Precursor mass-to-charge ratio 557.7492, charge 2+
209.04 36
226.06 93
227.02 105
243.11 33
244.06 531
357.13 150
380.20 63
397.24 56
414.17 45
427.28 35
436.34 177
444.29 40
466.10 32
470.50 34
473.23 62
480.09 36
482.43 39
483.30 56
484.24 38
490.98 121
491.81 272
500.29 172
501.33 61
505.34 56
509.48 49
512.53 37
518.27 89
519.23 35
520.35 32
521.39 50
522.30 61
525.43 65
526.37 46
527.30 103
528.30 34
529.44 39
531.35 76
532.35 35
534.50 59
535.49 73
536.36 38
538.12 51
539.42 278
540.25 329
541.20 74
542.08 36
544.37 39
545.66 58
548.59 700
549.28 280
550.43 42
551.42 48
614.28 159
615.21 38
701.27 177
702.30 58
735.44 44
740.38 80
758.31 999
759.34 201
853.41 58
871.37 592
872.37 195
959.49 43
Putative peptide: NELGSSFHSH
Match confidence: 55%
Close rivals: DQLGSSFHSH - 35%
Another sequence also explains some of the peaks.
Observed mass: 1113.484 Da
Ions assigned for the first candidate:
226.06: b2-H2O
227.02: b2-NH3
243.11: y2
244.06: b2
357.13: b3
380.20: y3
397.24: b4-NH3
414.17: b4
436.34: y8++
473.23: a5
483.30: b5-H2O
491.81: y9-H2O++
527.30: y4
528.30: y4 isotope
548.59: p-H2O++
614.28: y5
615.21: y5 isotope
701.27: y6
702.30: y6 isotope
735.44: b7
740.38: y7-H2O
758.31: y7
759.34: y7 isotope
853.41: y8-H2O
871.37: y8
959.49: b9

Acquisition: Sample conditions: run type: standard; material: synthetic tryptic peptide pool. Fragmentation: CID; instrument: Orbitrap Fusion ETD. Fragments were measured at unit resolution, so match them within 0.5 m/z. No biological sample was used; the peptides were synthesised.